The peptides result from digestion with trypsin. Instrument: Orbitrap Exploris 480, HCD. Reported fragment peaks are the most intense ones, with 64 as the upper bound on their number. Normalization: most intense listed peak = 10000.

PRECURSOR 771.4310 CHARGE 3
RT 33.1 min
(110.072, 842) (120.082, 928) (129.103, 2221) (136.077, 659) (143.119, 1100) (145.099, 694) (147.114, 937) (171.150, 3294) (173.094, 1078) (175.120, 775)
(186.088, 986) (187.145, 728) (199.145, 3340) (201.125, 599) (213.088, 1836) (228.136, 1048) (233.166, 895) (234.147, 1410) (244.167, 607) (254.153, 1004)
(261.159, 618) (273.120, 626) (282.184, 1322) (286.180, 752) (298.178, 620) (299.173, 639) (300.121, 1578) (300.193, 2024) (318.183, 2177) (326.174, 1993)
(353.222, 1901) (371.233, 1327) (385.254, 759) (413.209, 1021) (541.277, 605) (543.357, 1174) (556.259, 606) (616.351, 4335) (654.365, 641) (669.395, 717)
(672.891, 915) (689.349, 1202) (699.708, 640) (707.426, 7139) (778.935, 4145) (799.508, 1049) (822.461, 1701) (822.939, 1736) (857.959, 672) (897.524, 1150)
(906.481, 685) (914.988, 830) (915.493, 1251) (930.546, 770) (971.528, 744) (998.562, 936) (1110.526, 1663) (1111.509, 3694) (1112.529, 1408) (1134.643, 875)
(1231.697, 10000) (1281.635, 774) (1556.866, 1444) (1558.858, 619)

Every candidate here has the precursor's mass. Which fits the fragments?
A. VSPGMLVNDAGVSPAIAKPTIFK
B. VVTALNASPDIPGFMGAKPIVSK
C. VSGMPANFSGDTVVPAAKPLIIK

B, that is, VVTALNASPDIPGFMGAKPIVSK. Matched ions (b and y): 1 for A, 18 for B and 2 for C.

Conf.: 0.99
What each peak is: 120.082 -> Imm-F, 129.103 -> y1-H2O+, 145.099 -> internal TA-CO, 147.114 -> y1+, 171.150 -> a2+, 173.094 -> internal TA, 186.088 -> internal NA, 199.145 -> b2+, 201.125 -> internal VT, 213.088 -> internal PD, 228.136 -> internal LN, 234.147 -> y2+, 273.120 -> internal NAS, 282.184 -> b3-H2O+, 286.180 -> internal TAL, 299.173 -> internal ALN, 300.121 -> internal SPD, 300.193 -> b3+, 326.174 -> internal PDI, 353.222 -> b4-H2O+, 371.233 -> b4+, 413.209 -> internal SPDI, 543.357 -> y5+, 616.351 -> y12++, 669.395 -> b7+, 672.891 -> y13++, 778.935 -> y15++, 799.508 -> y8+, 822.461 -> y16++, 857.959 -> y17++, 906.481 -> y18-NH3++, 914.988 -> y18++, 915.493 -> y18++ isotope, 930.546 -> y9+, 971.528 -> y19++, 1134.643 -> y11+, 1231.697 -> y12+, 1556.866 -> y15+